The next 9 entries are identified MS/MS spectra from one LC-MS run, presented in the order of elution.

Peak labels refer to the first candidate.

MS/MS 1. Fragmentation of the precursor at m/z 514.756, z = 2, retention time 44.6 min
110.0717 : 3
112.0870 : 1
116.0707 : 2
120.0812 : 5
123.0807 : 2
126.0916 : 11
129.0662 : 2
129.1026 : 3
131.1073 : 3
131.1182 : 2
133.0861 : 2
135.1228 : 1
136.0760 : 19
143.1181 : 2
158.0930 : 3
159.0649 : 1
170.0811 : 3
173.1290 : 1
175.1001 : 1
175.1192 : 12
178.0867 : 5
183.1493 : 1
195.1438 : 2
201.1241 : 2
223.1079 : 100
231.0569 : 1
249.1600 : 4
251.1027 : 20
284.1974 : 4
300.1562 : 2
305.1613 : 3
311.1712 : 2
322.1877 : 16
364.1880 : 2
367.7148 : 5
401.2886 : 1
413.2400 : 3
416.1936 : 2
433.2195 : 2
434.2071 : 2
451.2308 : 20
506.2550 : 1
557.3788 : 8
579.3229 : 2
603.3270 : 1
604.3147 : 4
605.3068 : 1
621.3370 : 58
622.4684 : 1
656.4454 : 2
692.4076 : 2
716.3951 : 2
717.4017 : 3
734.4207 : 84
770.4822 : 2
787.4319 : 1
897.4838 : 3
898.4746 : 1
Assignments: 175.1192 [y(1) +R]; 322.1877 [y(2) +F]; 451.2308 [y(3) +E]; 251.1027 [b(2) +SY]; 364.1880 [b(3) +L]; 158.0930 [y(1)-NH3]; 305.1613 [y(2)-NH3]; 433.2195 [y(3)-H2O]; 434.2071 [y(3)-NH3]; 223.1079 [a(2)]; 112.0870 [immonium R-NH3]; 120.0812 [immonium F]; 136.0760 [immonium Y]
Best candidate: SYLK[Malonyl]EFR - fairly confident
Monoisotopic mass: 1027.4975 Da | Matched intensity: 45% | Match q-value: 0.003 | Taxon: Mus musculus | Order not fixed by the main ion series: S1-Y2

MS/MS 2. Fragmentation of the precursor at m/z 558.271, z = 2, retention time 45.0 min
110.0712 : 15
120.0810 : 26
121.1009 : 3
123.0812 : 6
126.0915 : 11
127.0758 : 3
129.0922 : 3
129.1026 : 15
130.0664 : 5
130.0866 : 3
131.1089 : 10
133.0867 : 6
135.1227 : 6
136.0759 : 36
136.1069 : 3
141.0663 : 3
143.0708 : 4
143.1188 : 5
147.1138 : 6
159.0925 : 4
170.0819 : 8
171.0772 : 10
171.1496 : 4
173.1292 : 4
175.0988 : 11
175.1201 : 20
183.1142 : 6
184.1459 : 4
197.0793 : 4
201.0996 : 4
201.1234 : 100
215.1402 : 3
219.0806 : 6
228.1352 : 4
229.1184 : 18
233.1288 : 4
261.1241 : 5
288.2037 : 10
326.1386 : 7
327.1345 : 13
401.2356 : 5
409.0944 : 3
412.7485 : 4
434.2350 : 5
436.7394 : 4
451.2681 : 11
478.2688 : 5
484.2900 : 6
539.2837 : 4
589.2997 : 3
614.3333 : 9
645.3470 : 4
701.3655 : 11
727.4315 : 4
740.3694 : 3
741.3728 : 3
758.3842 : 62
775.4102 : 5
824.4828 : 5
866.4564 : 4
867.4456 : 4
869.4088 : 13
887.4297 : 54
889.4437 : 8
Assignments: 175.1201 [y(1) +R]; 288.2037 [y(2) +L]; 451.2681 [y(3) +Y]; 614.3333 [y(4) +Y]; 701.3655 [y(5) +S]; 758.3842 [y(6) +G]; 887.4297 [y(7) +E]; 229.1184 [b(2) +DL]; 740.3694 [y(6)-H2O]; 869.4088 [y(7)-H2O]; 201.1234 [a(2)]; 327.1345 [YY internal]; 136.0759 [immonium Y]
Best candidate: DLEGSYYLR - confident
Monoisotopic mass: 1114.5295 Da | Matched intensity: 55% | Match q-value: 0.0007 | Taxon: Mus musculus | Order not fixed by the main ion series: D1-L2

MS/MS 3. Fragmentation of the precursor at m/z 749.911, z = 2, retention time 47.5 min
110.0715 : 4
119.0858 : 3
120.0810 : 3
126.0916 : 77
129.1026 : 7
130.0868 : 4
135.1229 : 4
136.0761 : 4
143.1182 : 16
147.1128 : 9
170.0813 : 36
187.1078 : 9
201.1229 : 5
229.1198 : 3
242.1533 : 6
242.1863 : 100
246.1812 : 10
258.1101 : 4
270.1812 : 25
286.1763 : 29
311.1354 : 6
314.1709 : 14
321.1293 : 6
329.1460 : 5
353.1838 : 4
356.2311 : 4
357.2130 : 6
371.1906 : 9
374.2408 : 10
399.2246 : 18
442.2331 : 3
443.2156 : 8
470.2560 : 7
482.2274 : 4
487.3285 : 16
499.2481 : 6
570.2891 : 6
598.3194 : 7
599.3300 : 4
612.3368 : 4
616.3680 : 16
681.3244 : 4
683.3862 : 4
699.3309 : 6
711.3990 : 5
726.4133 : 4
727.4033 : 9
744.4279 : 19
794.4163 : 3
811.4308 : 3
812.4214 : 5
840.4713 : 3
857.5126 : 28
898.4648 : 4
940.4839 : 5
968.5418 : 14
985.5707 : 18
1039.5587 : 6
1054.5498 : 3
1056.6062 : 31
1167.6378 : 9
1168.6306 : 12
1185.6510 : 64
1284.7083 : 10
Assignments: 147.1128 [y(1) +K]; 246.1812 [y(2) +V]; 374.2408 [y(3) +Q]; 487.3285 [y(4) +L]; 616.3680 [y(5) +E]; 744.4279 [y(6) +Q]; 857.5126 [y(7) +L]; 985.5707 [y(8) +Q]; 1056.6062 [y(9) +A]; 1185.6510 [y(10) +E]; 1284.7083 [y(11) +V]; 314.1709 [b(2) +K[Malonyl]V]; 443.2156 [b(3) +E]; 442.2331 [b(7) 2+]; 129.1026 [y(1)-H2O]; 130.0868 [y(1)-NH3]; 356.2311 [y(3)-H2O]; 357.2130 [y(3)-NH3]; 726.4133 [y(6)-H2O]; 727.4033 [y(6)-NH3]; 968.5418 [y(8)-NH3]; 1167.6378 [y(10)-H2O]; 1168.6306 [y(10)-NH3]; 187.1078 [a(1)]; 286.1763 [a(2)]; 201.1229 [VE-CO internal]; 229.1198 [VE internal]; 258.1101 [QE internal]; 311.1354 [EAQ-H2O internal]; 329.1460 [EAQ internal]; 353.1838 [LQE-H2O internal]; 371.1906 [LQE internal]
Best candidate: K[Malonyl]VEAQLQELQVK - confident
Monoisotopic mass: 1497.8039 Da | Matched intensity: 50% | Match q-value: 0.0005 | Taxon: Mus musculus | Order not fixed by the main ion series: none

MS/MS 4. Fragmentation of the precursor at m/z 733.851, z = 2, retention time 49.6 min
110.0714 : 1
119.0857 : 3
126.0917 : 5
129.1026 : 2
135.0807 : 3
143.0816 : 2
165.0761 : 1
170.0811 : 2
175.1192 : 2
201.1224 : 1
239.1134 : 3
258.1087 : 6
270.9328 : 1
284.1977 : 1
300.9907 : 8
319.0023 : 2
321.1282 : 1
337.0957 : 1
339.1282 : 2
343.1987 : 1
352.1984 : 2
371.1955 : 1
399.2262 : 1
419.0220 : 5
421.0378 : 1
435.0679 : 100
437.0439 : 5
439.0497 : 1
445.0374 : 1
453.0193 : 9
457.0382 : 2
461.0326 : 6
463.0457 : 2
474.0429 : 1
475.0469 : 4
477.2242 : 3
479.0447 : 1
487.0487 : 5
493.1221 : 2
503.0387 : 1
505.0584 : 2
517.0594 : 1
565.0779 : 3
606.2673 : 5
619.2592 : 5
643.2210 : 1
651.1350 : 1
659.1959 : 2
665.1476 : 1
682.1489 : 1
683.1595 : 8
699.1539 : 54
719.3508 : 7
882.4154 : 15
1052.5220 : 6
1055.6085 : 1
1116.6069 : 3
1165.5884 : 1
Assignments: 175.1192 [y(1) +R]; 477.2242 [y(4) +AC[Carbamidomethyl]A]; 606.2673 [y(5) +E]; 719.3508 [y(6) +I]; 882.4154 [y(7) +Y]; 143.0816 [b(2) +AA]; 258.1087 [b(3) +D]; 371.1955 [b(4) +L]; 343.1987 [a(4)]
Best candidate: AADLK[Malonyl]YIEAC[Carbamidomethyl]AR - fairly confident
Monoisotopic mass: 1465.6871 Da | Matched intensity: 13% | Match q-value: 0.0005 | Taxon: Mus musculus | Order not fixed by the main ion series: A9-A11

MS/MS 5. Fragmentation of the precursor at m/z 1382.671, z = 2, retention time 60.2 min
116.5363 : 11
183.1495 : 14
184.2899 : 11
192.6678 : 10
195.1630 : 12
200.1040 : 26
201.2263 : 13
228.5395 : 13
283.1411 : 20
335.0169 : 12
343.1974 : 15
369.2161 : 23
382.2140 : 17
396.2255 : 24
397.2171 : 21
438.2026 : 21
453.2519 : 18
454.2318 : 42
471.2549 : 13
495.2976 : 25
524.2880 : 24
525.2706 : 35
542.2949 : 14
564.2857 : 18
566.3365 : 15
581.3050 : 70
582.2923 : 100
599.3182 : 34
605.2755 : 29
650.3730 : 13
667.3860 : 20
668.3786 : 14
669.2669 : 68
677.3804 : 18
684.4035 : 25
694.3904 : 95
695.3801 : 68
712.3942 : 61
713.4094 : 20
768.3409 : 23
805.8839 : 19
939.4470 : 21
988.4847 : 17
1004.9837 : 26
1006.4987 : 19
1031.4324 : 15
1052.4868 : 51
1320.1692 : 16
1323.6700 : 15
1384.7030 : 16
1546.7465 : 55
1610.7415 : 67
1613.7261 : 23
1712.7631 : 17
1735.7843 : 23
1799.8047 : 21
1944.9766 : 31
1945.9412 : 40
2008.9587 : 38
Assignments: 438.2026 [y(4)]; 669.2669 [y(6) +C[Carbamidomethyl]A]; 768.3409 [y(7) +V]; 200.1040 [b(2) +QA]; 471.2549 [b(5) +TLG]; 542.2949 [b(6) +A]; 599.3182 [b(7) +G]; 712.3942 [b(8) +L]; 605.2755 [y(6)-CH4SO]; 283.1411 [b(3)-H2O]; 396.2255 [b(4)-H2O]; 453.2519 [b(5)-H2O]; 454.2318 [b(5)-NH3]; 524.2880 [b(6)-H2O]; 525.2706 [b(6)-NH3]; 581.3050 [b(7)-H2O]; 582.2923 [b(7)-NH3]; 694.3904 [b(8)-H2O]; 695.3801 [b(8)-NH3]; 684.4035 [a(8)]; 343.1974 [ATLG internal]
Best candidate: QATLGAGLPISTPC[Carbamidomethyl]TTVNK[Malonyl]VC[Carbamidomethyl]ASGM[Oxidation]K - fairly confident
Monoisotopic mass: 2763.3241 Da | Matched intensity: 50% | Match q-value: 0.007 | Taxon: Mus musculus | Order not fixed by the main ion series: Q1-A2, T3-G5, P9-K19, C21-A22, S23-K26

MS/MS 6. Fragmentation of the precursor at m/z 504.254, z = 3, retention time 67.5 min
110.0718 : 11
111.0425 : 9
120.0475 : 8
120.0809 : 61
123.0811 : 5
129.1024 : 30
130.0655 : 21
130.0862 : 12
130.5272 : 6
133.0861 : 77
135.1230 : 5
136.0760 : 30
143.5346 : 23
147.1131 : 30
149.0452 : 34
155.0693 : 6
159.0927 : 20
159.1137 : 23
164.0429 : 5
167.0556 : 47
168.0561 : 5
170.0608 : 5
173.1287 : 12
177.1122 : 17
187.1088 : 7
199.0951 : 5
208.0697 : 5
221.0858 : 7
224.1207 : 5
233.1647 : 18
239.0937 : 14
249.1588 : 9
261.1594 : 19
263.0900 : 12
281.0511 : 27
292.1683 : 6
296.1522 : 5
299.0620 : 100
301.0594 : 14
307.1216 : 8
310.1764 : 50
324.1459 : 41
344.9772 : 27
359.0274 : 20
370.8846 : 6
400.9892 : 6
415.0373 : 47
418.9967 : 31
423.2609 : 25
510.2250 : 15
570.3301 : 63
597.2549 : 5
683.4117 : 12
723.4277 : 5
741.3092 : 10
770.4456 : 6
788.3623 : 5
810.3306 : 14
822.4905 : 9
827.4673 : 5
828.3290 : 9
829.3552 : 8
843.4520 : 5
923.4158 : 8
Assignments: 147.1131 [y(1) +K]; 310.1764 [y(2) +Y]; 423.2609 [y(3) +L]; 570.3301 [y(4) +F]; 683.4117 [y(5) +L]; 770.4456 [y(6) +S]; 827.4673 [y(7) +G]; 324.1459 [b(2) +WH]; 510.2250 [b(3) +W]; 597.2549 [b(4) +S]; 741.3092 [b(6) +SG]; 129.1024 [y(1)-H2O]; 130.0862 [y(1)-NH3]; 292.1683 [y(2)-H2O]; 810.3306 [b(7)-H2O]; 923.4158 [b(8)-H2O]; 296.1522 [a(2)]; 110.0718 [immonium H]; 120.0809 [immonium F]; 136.0760 [immonium Y]; 159.0927 [immonium W]
Best candidate: WHWSSGSLFLYK - confident
Monoisotopic mass: 1509.7405 Da | Matched intensity: 39% | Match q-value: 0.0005 | Taxon: Mus musculus | Order not fixed by the main ion series: W1-H2

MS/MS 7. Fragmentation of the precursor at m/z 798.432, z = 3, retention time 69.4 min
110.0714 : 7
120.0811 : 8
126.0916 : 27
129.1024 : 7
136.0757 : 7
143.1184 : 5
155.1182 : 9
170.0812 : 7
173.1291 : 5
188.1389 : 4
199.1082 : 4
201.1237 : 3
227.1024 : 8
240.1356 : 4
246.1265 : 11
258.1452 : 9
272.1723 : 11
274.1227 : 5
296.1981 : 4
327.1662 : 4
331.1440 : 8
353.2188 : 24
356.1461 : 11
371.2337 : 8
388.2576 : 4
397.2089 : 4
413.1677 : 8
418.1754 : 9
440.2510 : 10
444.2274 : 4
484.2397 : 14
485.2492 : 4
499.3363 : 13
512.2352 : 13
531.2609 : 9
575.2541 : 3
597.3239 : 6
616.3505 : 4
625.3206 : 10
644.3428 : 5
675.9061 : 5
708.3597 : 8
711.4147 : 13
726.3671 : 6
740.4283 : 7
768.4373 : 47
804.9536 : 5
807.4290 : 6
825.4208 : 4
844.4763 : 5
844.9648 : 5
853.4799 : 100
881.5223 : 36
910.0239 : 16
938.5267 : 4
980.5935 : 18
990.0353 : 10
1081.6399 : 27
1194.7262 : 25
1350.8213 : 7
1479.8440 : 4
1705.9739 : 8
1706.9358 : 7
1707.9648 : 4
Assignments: 272.1723 [y(2) +PR]; 499.3363 [y(4) +KV]; 711.4147 [y(6) +PD]; 768.4373 [y(7) +G]; 881.5223 [y(8) +L]; 980.5935 [y(9) +V]; 1081.6399 [y(10) +T]; 1194.7262 [y(11) +L]; 1350.8213 [y(13) +GV]; 675.9061 [y(13) 2+]; 1479.8440 [y(14) +E]; 740.4283 [y(14) 2+]; 804.9536 [y(15) 2+ +E]; 1705.9739 [y(16) +P]; 853.4799 [y(16) 2+]; 910.0239 [y(17) 2+ +I]; 990.0353 [y(18) 2+ +C[Carbamidomethyl]]; 201.1237 [b(2) +LS]; 575.2541 [b(4) +K[Malonyl]C[Carbamidomethyl]]; 844.4763 [y(16)-H2O 2+]; 844.9648 [y(16)-NH3 2+]; 397.2089 [b(3)-H2O]; 199.1082 [b(3)-H2O 2+]; 173.1291 [a(2)]; 227.1024 [PE internal]; 246.1265 [C[Carbamidomethyl]I-CO internal]; 274.1227 [C[Carbamidomethyl]I internal]; 356.1461 [PEE internal]; 413.1677 [PEEG internal]; 440.2510 [PDKV internal]; 512.2352 [PEEGV internal]; 625.3206 [PEEGVL internal]
Best candidate: LSK[Malonyl]C[Carbamidomethyl]IPEEGVLTVLGPDKVPR - confident
Monoisotopic mass: 2392.2672 Da | Matched intensity: 66% | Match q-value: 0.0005 | Taxon: Mus musculus | Order not fixed by the main ion series: L1-S2, G9-V10, P16-D17, K18-V19, P20-R21

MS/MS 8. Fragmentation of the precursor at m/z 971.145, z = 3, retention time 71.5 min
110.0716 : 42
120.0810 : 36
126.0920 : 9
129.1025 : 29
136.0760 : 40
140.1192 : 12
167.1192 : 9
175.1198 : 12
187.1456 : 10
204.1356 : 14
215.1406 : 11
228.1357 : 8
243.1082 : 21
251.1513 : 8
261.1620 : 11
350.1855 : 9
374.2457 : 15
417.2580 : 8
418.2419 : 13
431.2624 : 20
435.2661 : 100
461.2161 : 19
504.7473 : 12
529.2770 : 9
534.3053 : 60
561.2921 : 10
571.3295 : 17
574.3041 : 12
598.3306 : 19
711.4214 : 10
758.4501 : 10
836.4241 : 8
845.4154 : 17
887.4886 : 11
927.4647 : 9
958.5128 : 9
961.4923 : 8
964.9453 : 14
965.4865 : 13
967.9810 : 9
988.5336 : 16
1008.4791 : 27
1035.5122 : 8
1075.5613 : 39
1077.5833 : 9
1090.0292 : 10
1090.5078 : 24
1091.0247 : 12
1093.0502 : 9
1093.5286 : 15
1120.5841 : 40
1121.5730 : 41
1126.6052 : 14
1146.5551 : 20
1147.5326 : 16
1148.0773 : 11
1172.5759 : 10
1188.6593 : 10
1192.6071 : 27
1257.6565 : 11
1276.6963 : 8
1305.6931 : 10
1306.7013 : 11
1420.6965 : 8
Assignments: 204.1356 [y(2) +GK]; 431.2624 [y(4) +NL]; 758.4501 [y(7) +DLV]; 887.4886 [y(8) +E]; 988.5336 [y(9) +T]; 1075.5613 [y(10) +S]; 1188.6593 [y(11) +L]; 129.1025 [y(1)-H2O]; 529.2770 [y(10)-H2O 2+]; 1257.6565 [y(12)-H2O]; 1147.5326 [b(8)-H2O]; 965.4865 [parent-NH3 3+]; 136.0760 [immonium Y]
Best candidate: YREPEK[Malonyl]YIALDGDSLSTEDLVNLGK - fairly confident
Monoisotopic mass: 2910.4135 Da | Matched intensity: 21% | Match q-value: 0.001 | Taxon: Mus musculus | Order not fixed by the main ion series: Y1-S14, D19-V21, N22-L23, G24-K25

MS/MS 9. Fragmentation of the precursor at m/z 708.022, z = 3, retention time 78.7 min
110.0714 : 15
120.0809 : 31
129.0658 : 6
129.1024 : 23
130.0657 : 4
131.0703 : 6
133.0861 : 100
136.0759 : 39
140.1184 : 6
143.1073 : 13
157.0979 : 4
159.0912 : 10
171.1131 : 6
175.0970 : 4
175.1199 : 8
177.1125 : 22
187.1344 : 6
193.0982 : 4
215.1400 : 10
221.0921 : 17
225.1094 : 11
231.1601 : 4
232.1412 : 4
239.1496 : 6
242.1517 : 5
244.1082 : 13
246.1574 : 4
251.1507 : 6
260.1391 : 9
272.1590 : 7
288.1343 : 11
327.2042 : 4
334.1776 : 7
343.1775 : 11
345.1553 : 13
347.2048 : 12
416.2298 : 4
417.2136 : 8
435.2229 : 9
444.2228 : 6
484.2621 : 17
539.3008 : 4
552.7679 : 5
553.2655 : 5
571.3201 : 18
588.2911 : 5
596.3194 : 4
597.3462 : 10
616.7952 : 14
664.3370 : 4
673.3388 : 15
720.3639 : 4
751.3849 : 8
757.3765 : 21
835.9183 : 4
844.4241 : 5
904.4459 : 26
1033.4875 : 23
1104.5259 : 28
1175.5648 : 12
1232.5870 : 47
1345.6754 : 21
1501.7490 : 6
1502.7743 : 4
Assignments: 175.1199 [y(1) +R]; 246.1574 [y(2) +A]; 347.2048 [y(3) +T]; 484.2621 [y(4) +H]; 597.3462 [y(5) +L]; 757.3765 [y(6) +C[Carbamidomethyl]]; 904.4459 [y(7) +F]; 1033.4875 [y(8) +E]; 1104.5259 [y(9) +A]; 552.7679 [y(9) 2+]; 1175.5648 [y(10) +A]; 588.2911 [y(10) 2+]; 1232.5870 [y(11) +G]; 616.7952 [y(11) 2+]; 1345.6754 [y(12) +L]; 673.3388 [y(12) 2+]; 1501.7490 [y(14) +GV]; 751.3849 [y(14) 2+]; 844.4241 [y(15) 2+ +W]; 221.0921 [b(2) +YG]; 334.1776 [b(3) +I]; 435.2229 [b(4) +T]; 664.3370 [y(12)-H2O 2+]; 835.9183 [y(15)-NH3 2+]; 417.2136 [b(4)-H2O]; 193.0982 [a(2)]; 129.0658 [GA internal]; 129.1024 [GV-CO internal]; 157.0979 [GV internal]; 171.1131 [GI internal]; 215.1400 [IT internal]; 242.1517 [LGA internal]; 244.1082 [WG internal]; 251.1507 [LH internal]; 260.1391 [TW-CO internal]; 272.1590 [GIT internal]; 288.1343 [TW internal]; 327.2042 [GVLG internal]; 343.1775 [WGV internal]; 345.1553 [TWG internal]; 444.2228 [TWGV internal]; 110.0714 [immonium H]; 120.0809 [immonium F]; 136.0759 [immonium Y]; 159.0912 [immonium W]; 553.2655 [y(9) 2+ 13C]
Best candidate: YGITWGVLGAAEFC[Carbamidomethyl]LHTAR - confident
Monoisotopic mass: 2121.0466 Da | Matched intensity: 72% | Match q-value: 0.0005 | Taxon: Mus musculus | Order not fixed by the main ion series: Y1-G2, G6-V7

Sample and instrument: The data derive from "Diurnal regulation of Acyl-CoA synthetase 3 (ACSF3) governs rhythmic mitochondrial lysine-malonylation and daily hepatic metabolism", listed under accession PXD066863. The biological source of the sample is Mus musculus. The study asks how the mitochondrial enzyme ACSF3 drives daily rhythms of protein lysine malonylation and hepatic metabolism. Livers from control shRNA and Acsf3 knockdown mice were collected around the clock, spiked with a common heavy SILAC liver reference, and malonylated peptides were enriched and quantified. Sample conditions: material: liver; genotype: Acsf3 knockdown (sh-Acsf3); time: 21 hour; extract: anti-malonyl-lysine antibody enrichment; spike-in: heavy SILAC liver reference mix. The protease used was trypsin. Instrument used: Orbitrap Exploris 480. Fragmentation used: HCD.